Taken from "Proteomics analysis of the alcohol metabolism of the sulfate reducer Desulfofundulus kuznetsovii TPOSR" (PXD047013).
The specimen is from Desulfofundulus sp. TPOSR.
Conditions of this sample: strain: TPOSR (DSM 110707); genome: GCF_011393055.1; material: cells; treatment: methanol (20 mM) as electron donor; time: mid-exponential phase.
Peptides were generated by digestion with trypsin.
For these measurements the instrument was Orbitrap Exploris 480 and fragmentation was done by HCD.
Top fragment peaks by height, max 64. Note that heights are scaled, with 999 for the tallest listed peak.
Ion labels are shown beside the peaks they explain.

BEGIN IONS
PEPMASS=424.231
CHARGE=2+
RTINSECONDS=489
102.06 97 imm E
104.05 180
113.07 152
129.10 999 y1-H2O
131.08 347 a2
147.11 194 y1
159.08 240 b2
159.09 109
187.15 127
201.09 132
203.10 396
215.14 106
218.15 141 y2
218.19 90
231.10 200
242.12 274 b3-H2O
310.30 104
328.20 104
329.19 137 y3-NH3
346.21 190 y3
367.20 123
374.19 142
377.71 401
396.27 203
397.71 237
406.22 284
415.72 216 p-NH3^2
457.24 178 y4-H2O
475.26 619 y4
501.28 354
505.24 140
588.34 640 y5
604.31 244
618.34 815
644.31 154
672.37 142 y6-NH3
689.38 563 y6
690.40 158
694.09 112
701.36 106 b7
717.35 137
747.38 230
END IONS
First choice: GTTLEQAK
Probability correct: 99%
Theoretical neutral mass: 846.4447 Da; Explained intensity: 48%; Measured neutral mass: 846.447 Da; Termini: one end was not made by the enzyme; Order not fixed by the main ion series: G1-T2